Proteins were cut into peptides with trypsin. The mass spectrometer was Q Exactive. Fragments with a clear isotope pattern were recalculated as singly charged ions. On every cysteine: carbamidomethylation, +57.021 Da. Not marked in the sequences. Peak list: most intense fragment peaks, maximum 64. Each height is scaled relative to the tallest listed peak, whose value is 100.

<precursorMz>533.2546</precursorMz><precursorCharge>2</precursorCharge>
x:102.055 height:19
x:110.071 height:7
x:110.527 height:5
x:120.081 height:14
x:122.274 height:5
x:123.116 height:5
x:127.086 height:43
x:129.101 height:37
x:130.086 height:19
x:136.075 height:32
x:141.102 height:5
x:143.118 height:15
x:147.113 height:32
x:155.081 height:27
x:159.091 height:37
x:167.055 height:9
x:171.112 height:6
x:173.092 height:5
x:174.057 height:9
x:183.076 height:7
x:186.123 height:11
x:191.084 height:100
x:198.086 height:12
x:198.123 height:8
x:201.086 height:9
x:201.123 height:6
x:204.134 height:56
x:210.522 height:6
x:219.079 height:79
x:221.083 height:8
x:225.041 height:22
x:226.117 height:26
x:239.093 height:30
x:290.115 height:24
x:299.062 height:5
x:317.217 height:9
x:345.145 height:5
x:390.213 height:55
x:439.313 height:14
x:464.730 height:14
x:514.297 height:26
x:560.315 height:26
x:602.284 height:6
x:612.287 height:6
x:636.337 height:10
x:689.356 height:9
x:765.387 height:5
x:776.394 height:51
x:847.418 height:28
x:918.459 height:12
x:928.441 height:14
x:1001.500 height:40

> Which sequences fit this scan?
M[Oxidation]AASEGLWGK [99%]

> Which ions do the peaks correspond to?
| m/z | ion |
|---|---|
| 102.055 | imm(E) |
| 129.101 | y1-H2O |
| 130.086 | y1-NH3 |
| 143.118 | int. GL-CO |
| 147.113 | y1 |
| 155.081 | b2-CH4SO |
| 159.091 | imm(W) |
| 171.112 | int. GL |
| 186.123 | y2-H2O |
| 191.084 | a2 |
| 204.134 | y2 |
| 219.079 | b2 |
| 226.117 | b3-CH4SO |
| 290.115 | b3 |
| 390.213 | y3 |
| 560.315 | y5 |
| 689.356 | y6 |
| 776.394 | y7 |
| 847.418 | y8 |
| 918.459 | y9 |

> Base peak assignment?
m/z 191.084: a2, the first 2 residues (MA), charge 1+, minus CO.

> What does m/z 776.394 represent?
Assignment for m/z 776.394: y7, i.e. the last 7 residues (SEGLWGK), charge 1+.

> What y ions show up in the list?
y1, y2, y3, y5, y6, y7, y8 and y9.